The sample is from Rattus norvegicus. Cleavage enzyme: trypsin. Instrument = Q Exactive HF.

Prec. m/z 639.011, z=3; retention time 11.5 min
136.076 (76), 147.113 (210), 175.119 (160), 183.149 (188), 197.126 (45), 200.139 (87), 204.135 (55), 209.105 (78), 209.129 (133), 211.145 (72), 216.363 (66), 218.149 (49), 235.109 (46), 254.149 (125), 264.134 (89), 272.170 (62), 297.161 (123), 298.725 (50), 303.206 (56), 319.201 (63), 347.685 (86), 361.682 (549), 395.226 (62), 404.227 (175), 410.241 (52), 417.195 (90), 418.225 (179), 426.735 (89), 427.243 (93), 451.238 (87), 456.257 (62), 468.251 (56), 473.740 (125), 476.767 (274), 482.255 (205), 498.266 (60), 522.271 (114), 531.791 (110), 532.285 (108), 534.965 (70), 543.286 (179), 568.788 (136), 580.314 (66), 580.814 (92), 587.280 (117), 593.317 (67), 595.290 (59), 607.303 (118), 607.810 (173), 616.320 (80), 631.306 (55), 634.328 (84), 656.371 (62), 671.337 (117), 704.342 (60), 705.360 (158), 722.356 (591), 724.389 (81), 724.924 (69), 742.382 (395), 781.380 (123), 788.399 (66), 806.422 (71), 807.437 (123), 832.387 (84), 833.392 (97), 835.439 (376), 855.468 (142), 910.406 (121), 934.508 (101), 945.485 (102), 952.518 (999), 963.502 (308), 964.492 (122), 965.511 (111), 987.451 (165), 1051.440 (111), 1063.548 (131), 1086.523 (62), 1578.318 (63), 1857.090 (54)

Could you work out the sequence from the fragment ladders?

From precursor m/z 639.011 and charge 3+, the neutral mass comes to 1914.011 Da.

y ladder from the C-terminus, baseline water + proton = 19.018:
y1 147.113: +128.095 = K
y3 319.201: +172.088 = a gap, perhaps A + T
y4 456.257: +137.056 = H
y5 543.286: +87.029 = S
y6 671.337: +128.051 = Q
y7 742.382: +71.045 = A
y8 855.468: +113.086 = L/I
y9 952.518: +97.050 = P
Remaining mass between the last y ion and MH+: 962.50 = an unassigned stretch

b series read N-terminus first; origin at a proton (1.007):
b(n) 451.238: +450.231 = an unassigned stretch
b(n) 522.271: +71.033 = A
b(n) 593.317: +71.046 = A
b(n) 722.356: +129.039 = E
b(n) 835.439: +113.083 = L/I
b(n) 963.502: +128.063 = Q

These singly charged ions give only part of the sequence: <450.231>AAELQPLAQSH<172.088>K. I and L are not distinguished.

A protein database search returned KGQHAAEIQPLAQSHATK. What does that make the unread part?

450.231 = KGQH (calculated 450.234)
172.088 = AT (calculated 172.085)
Its calculated mass is 1914.007 Da, and the precursor gives 1914.011.

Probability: 98%
Explained peaks:
147.11 y1
183.15 int(PL-CO)
209.11 int(HA)
211.15 int(PL)
297.16 b6++
319.20 y3
361.68 b7++
410.24 int(QPLA)
418.23 b8++
451.24 b4
456.26 y4
468.25 y9-NH3++
473.74 b9-NH3++
476.77 y9++
482.26 b9++
522.27 b5
531.79 y10-H2O++
532.29 y10-NH3++
543.29 y5
593.32 b6
634.33 int(PLAQSH)
671.34 y6
704.34 b7-H2O
722.36 b7
724.39 y14-NH3++
742.38 y7
835.44 b8
855.47 y8
934.51 y9-H2O
945.49 b9-H2O
952.52 y9
963.50 b9
1063.55 y10-NH3